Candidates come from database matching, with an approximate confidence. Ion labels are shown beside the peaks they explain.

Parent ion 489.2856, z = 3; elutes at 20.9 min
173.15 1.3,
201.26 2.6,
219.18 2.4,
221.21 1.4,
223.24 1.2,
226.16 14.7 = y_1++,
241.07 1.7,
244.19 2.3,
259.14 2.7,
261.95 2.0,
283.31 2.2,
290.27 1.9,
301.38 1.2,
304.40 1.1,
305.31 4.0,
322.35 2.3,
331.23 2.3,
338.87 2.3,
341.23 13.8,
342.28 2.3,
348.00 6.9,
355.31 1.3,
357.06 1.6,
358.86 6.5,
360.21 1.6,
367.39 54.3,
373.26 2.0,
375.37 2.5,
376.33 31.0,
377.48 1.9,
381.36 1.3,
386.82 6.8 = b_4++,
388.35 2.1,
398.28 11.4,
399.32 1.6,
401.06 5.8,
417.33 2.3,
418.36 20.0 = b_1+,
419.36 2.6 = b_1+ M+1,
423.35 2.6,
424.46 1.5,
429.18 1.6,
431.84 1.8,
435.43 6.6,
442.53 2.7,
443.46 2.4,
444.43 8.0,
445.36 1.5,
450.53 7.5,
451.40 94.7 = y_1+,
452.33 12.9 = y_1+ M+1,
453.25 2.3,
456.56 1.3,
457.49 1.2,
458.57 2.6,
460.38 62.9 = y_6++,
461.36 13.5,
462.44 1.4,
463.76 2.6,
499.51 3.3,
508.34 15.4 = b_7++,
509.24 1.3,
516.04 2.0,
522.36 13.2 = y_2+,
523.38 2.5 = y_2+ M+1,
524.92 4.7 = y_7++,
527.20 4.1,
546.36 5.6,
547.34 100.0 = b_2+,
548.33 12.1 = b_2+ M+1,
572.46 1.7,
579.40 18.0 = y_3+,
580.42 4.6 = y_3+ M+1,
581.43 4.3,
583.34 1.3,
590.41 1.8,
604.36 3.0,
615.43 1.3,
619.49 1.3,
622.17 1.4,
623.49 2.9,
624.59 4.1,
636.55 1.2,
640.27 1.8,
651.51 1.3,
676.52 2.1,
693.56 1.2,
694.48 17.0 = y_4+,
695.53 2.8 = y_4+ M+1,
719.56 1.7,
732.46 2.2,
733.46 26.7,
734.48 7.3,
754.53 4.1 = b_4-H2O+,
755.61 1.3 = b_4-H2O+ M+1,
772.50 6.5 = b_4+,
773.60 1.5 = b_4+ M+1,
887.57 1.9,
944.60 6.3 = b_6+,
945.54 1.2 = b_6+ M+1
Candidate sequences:
#1 (itraq8)-LEPQDGAK(itraq8) (very high, 99%)
PTMs: an iTRAQ 8-plex tag on the N-terminus and an iTRAQ 8-plex tag on K8; Calculated mass: 1464.8398 Da; Precursor mass error: -3.3 ppm; Explained intensity: 56%; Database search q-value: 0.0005; Order taken from the database: P3-Q4

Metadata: The sample was sourced from Rattus rattus. The sample: material: INS-1E insulinoma cells; strain: INS-1E. Digestion: trypsin. Which instrument and fragmentation? LTQ Orbitrap Velos and CID. Fragments were measured at unit resolution, so match them within 0.5 m/z.